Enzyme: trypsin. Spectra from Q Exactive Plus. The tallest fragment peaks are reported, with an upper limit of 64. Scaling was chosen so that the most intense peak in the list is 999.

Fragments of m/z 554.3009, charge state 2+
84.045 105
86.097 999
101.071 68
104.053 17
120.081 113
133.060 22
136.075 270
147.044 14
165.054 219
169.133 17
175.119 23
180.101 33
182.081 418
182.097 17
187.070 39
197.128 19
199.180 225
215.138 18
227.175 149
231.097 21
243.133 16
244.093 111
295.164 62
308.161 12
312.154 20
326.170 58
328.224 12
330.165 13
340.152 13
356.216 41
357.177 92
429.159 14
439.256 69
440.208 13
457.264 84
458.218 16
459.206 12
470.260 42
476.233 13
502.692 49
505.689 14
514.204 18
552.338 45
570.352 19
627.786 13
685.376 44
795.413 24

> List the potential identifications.
LLETIDQLY (prob. 0.99)

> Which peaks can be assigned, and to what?
y1 182.081, y2 295.164, b2 227.175, b3 356.216, b4 457.264, b5 570.352, b6 685.376, b4-H2O 439.256, b5-H2O 552.338, a2 199.180, a3 328.224, internal-TI-H2O 197.128, internal-TI 215.138, internal-ET 231.097, internal-LE 243.133, internal-DQ 244.093, internal-TID-H2O 312.154, internal-TID 330.165, internal-IDQ 357.177, internal-ETID 459.206, internal-IDQL 470.260, imm. E-H2O 84.045, imm. L/I 86.097, imm. Q 101.071, imm. Y 136.075

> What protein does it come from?
Uncharacterized protein LOC431885 isoform X1 (actn1.S, A0A8J0TMH9), residues 501 to 509 (not unique: other genes encoding it, 5).

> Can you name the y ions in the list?
y1 and y2.

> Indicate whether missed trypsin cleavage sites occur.
No missed sites.